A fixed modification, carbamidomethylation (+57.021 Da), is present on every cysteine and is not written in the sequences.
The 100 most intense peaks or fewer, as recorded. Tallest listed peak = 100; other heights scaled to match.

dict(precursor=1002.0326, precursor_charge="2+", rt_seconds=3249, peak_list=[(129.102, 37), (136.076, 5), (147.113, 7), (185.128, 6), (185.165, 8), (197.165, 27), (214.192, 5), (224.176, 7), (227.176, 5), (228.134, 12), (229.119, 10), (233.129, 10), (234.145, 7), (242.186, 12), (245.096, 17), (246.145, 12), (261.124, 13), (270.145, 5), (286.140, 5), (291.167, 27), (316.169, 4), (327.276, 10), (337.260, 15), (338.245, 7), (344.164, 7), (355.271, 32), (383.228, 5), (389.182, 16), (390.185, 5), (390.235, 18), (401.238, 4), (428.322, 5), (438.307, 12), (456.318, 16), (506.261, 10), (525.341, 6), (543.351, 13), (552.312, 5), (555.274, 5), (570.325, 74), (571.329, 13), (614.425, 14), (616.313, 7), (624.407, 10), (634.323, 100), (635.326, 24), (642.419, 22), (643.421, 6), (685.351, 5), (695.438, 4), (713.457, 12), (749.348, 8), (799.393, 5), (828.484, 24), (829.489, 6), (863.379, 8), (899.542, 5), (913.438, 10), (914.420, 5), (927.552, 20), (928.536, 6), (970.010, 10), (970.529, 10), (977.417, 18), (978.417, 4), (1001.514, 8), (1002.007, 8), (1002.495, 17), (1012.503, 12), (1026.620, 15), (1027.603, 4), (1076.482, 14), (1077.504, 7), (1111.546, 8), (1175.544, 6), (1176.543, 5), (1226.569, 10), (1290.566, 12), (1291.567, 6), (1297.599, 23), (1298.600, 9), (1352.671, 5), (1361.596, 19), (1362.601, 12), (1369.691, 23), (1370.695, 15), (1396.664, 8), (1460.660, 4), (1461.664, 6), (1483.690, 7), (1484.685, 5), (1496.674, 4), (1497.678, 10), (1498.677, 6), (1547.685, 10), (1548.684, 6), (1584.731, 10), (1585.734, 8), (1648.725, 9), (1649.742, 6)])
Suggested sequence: KLITSVADVVNNDPM(ox)VGSK
Reliability: secure, 99%
Monoisotopic mass: 2002.0405 Da
Precursor error: +5.1 ppm
Backbone bonds with an ion: 15 of 18
Species: Homo sapiens
Precursor neutral mass: 2002.051 Da
Residues whose order the peaks leave open: K1-L2, P14-M15
Assignments:
- y6, 634.323
- y6-CH4SO, 570.325
- y1-H2O, 129.102
- b3, 355.271
- y3, 291.167
- y6 iso1, 635.326
- b8, 828.484
- b6, 642.419
- b9, 927.552
- y4, 390.235
- int(PM(ox)), 245.096
- b4, 456.318
- b3-H2O, 337.260
- b10, 1026.620
- a6, 614.425
- y6-CH4SO iso1, 571.329
- b5, 543.351
- y10-CH4SO, 1012.503
- b7, 713.457
- b4-H2O, 438.307
- b2, 242.186
- b6-H2O, 624.407
- y9-CH4SO, 913.438
- a3, 327.276
- y7, 749.348
- b2-H2O, 224.176
- b3-NH3, 338.245
- y6-H2O, 616.313
- y2, 234.145
- y1, 147.113
- int(PM(ox)V), 344.164
- b6 iso1, 643.421
- b8 iso1, 829.489
- b5-H2O, 525.341
- y8-CH4SO, 799.393
- y7-CH4SO, 685.351
- a4, 428.322
- int(LI), 227.176
- int(VAD), 286.140
- a2, 214.192
- int(ITSV), 401.238

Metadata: Sample source (organism): Homo sapiens. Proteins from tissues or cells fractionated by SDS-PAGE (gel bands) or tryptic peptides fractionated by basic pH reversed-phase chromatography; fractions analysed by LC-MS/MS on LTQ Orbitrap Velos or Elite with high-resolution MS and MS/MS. Conditions of this sample: clinical group: histologically normal; time: fetal; material: liver; extract: basic reversed-phase peptide fractionation; method: basic reversed-phase fractionation, LTQ Orbitrap Elite; fraction: 30. Fragmentation mode: HCD.